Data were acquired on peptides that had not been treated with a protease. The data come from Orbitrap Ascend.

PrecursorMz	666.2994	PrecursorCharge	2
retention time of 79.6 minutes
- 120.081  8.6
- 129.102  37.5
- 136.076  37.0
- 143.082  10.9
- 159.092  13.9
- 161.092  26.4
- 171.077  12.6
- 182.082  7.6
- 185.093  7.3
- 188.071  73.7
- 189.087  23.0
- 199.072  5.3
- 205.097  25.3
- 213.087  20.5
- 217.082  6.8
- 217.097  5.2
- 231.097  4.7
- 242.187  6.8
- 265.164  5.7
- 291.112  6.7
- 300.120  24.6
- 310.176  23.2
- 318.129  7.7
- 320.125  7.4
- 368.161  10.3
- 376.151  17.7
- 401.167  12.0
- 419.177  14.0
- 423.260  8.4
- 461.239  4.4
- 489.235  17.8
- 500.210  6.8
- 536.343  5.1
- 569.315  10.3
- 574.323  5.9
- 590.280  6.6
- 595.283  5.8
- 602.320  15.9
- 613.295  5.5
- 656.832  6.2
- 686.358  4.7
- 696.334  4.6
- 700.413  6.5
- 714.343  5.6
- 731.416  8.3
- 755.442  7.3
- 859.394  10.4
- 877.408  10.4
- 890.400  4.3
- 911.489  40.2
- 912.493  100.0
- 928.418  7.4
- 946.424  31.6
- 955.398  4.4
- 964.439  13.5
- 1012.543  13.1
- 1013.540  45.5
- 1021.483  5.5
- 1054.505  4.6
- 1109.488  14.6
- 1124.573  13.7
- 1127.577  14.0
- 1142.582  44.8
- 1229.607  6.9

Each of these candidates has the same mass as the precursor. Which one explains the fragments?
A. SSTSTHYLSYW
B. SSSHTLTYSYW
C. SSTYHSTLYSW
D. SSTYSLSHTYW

Candidate B, SSSHTLTYSYW.

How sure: 99%
Peaks accounted for:
- 205.097: y1 +W
- 368.161: y2 +Y
- 500.210: b5
- 613.295: b6 +L
- 714.343: b7 +T
- 877.408: b8 +Y
- 964.439: b9 +S
- 595.283: b6-H2O
- 696.334: b7-H2O
- 859.394: b8-H2O
- 946.424: b9-H2O
- 1109.488: b10-H2O
- 136.076: imm Y
- 159.092: imm W
Another precursor seems to contribute: TSETPDYLLKY (2+), giving y1 182.082, b2 189.087, y2 310.176, b3 318.129, b4 419.177, y3 423.260, y4 536.343, y7 911.489, y8 1012.543